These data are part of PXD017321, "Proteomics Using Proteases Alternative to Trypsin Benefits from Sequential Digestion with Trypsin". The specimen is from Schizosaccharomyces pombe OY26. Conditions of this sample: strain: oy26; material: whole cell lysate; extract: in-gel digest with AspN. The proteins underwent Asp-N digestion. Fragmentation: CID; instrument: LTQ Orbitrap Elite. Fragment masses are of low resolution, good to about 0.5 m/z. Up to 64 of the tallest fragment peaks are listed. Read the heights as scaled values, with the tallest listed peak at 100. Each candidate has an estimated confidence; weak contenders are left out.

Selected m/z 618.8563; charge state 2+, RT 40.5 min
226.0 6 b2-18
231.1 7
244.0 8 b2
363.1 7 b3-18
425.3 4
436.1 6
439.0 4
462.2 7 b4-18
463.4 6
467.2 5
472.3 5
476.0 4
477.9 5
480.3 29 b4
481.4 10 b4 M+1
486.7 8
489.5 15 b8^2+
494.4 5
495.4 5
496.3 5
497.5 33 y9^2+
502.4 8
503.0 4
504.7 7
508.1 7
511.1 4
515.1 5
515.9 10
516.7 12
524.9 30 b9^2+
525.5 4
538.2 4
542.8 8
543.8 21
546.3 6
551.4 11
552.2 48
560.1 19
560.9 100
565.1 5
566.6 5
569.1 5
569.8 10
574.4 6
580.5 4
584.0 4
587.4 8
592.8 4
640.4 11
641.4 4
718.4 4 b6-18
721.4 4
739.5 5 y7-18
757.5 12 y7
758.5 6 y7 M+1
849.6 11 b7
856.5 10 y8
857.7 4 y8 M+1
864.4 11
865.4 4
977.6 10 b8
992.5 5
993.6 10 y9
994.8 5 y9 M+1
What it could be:
1) DKHVKQLQAAV [0.99]
Modifications: none | Chemical formula: C54H93N17O16 | Intensity explained: 34% | Protein match: Uncharacterized protein C458.02c (SPAC458.02c, Q9P3W6) | Organism: Schizosaccharomyces pombe